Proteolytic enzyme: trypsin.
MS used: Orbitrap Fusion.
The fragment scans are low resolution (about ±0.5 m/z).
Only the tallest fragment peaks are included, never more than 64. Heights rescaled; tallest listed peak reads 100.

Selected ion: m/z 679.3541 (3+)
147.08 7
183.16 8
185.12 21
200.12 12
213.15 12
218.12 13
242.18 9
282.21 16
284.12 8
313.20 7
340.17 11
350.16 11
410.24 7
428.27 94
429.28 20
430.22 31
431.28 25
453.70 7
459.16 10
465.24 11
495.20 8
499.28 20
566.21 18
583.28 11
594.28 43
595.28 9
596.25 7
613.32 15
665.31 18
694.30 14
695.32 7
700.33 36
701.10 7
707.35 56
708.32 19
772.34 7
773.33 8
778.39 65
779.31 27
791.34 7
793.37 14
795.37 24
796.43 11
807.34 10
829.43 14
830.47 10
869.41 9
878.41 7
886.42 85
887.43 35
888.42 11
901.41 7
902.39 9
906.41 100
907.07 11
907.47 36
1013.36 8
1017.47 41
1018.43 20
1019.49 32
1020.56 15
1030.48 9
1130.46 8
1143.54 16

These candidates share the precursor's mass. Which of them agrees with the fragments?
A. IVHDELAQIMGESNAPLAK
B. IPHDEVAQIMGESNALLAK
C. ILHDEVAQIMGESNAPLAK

Choice A (IVHDELAQIMGESNAPLAK).

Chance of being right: 99%
Fragment annotation: y1 (147.08), a2 (185.12), y2-H2O (200.12), b2 (213.15), y2 (218.12), y3-H2O (313.20), b3 (350.16), y4-H2O (410.24), y4 (428.27), y4 13C (429.28), b8(2+) (453.70), b4 (465.24), y5 (499.28), a5 or y11(2+) (566.21), b5 (594.28), y6 (613.32), y13(2+) (665.31), y7 (700.33), b6 (707.35), b6 13C (708.32), b7 (778.39), b7 13C (779.31), y8 (829.43), y9-NH3 (869.41), a8 (878.41), y9 (886.42), y9 13C (887.43), b8 (906.41), y10 (1017.47), y10 13C (1018.43), b9 (1019.49), b9 13C (1020.56), y11 (1130.46)